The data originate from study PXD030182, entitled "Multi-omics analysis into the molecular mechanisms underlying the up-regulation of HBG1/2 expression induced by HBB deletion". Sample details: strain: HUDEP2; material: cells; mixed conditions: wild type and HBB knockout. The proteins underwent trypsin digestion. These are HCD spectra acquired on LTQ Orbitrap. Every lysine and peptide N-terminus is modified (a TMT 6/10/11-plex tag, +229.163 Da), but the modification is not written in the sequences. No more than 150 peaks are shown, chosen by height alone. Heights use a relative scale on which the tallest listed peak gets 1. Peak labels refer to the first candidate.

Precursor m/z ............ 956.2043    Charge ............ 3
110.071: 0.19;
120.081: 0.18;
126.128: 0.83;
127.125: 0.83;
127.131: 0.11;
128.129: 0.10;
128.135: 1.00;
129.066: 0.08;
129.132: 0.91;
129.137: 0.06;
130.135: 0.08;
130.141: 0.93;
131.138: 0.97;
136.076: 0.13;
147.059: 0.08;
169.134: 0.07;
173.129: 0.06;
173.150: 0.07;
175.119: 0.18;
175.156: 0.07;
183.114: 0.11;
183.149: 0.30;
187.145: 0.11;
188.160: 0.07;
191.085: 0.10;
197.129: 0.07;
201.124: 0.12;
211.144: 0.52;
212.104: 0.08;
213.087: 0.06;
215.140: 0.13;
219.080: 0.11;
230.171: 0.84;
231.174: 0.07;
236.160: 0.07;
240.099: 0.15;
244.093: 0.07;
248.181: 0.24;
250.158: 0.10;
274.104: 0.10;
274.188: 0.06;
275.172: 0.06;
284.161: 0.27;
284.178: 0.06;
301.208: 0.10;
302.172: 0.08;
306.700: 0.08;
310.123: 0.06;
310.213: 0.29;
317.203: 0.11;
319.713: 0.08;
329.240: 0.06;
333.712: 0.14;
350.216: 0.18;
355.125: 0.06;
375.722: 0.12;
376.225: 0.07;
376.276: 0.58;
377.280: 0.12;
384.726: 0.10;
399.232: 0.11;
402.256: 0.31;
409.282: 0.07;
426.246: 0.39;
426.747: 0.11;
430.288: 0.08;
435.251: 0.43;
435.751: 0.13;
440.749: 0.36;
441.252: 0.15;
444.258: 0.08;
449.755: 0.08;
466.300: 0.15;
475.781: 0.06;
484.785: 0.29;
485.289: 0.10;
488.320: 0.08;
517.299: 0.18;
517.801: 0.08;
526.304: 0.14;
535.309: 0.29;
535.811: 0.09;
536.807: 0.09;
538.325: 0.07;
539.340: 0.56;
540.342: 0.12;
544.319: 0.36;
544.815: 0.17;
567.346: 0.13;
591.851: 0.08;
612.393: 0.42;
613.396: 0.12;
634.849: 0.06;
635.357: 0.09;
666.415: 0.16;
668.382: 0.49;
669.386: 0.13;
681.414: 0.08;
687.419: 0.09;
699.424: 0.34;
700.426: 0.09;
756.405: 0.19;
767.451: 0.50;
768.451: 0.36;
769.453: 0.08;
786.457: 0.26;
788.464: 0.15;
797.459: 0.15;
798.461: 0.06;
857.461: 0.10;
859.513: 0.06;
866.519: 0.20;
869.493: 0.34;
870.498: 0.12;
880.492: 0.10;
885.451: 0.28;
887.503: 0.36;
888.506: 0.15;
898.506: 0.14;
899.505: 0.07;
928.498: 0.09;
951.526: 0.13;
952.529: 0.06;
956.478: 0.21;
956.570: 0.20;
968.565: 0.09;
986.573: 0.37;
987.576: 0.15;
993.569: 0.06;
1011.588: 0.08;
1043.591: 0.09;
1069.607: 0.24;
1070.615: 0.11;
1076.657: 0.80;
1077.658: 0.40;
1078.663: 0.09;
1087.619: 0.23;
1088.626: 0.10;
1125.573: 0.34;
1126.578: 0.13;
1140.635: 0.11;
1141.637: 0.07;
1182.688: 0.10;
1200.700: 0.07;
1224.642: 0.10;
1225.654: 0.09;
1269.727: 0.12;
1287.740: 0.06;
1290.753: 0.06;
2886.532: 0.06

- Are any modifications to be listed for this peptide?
  None to report.

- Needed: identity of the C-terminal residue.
  Lysine (K)

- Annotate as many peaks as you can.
  376.276 [y1]; 539.340 [y2]; 668.382 [y3]; 767.451 [y4]; 866.519 [y5]; 1076.657 [y7]; 1290.753 [y9]; 301.208 [b1]; 402.256 [b2]; 612.393 [b4]; 699.424 [b5]; 786.457 [b6]; 887.503 [b7]; 986.573 [b8]; 1087.619 [b9]; 1200.700 [b10]; 1287.740 [b11]; 681.414 [b5-H2O]; 869.493 [b7-H2O]; 968.565 [b8-H2O]; 1069.607 [b9-H2O]; 1182.688 [b10-H2O]; 1269.727 [b11-H2O]; 859.513 [a7]; 274.104 [int SAD]; 284.161 [int TVT-H2O]; 302.172 [int TVT]; 310.213 [int VPL]; 409.282 [int VPLV]; 538.325 [int PLVVE]; 136.076 [imm. Y]; 230.171 [intact tag]; 126.128 [reporter]; 127.125 [reporter]; 127.131 [reporter]; 128.129 [reporter]; 128.135 [reporter]; 129.132 [reporter]; 129.137 [reporter]; 130.135 [reporter]; 130.141 [reporter]; 131.138 [reporter]; 231.174 [intact tag iso1]; 377.280 [y1 iso1]; 540.342 [y2 iso1]; 613.396 [b4 iso1]; 669.386 [y3 iso1]; 700.426 [b5 iso1]; 768.451 [y4 iso1]; 769.453 [y4 iso2]; 870.498 [b7-H2O iso1]; 888.506 [b7 iso1]; 987.576 [b8 iso1]; 1070.615 [b9-H2O iso1]; 1077.658 [y7 iso1]; 1078.663 [y7 iso2]; 1088.626 [b9 iso1]

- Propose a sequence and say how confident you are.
  ATPLSSTVTLSMSADVPLVVEYK
Confidence: firm
Alternatives: none

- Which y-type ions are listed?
  y1, y2, y3, y4, y5, y7 and y9.